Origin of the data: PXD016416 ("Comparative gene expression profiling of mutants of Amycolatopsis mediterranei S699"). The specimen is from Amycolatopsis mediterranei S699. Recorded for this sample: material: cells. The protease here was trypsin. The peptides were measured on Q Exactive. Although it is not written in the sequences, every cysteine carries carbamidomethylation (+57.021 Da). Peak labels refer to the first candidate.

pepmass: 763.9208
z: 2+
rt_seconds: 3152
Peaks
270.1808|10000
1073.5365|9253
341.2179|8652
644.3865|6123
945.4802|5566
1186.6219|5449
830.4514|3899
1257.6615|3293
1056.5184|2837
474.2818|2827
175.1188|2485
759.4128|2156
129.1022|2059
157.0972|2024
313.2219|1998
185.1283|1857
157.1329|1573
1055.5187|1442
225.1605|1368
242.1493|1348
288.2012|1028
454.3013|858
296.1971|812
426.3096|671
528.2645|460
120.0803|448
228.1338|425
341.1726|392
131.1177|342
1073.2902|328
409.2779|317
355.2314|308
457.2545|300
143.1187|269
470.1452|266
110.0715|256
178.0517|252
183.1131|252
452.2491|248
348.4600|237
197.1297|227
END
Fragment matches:
175.1188	y1
288.2012	y2
474.2818	y3
644.3865	y5
759.4128	y6
830.4514	y7
945.4802	y8
1073.5365	y9
1186.6219	y10
1257.6615	y11
157.0972	b2
270.1808	b3
341.2179	b4
454.3013	b5
457.2545	y3-NH3
1055.5187	y9-H2O
1056.5184	y9-NH3
528.2645	y9-H2O^2
129.1022	a2
313.2219	a4
426.3096	a5
157.1329	internal LA-CO
185.1283	internal LA
242.1493	internal IQ
ID: GVLAIQDADGIWLR
Estimated probability: 0.99
Next best: n/a
PTMs: none
Theoretical neutral mass: 1525.8253 Da
Precursor error: +1.2 ppm
Explained intensity: 92%
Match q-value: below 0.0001
Source protein: ESX secretion-associated protein EspG (RAM_44890, A0A9R0UE16)
Residues: 104-117
Taxon: Amycolatopsis mediterranei
Neutral mass: 1525.827 Da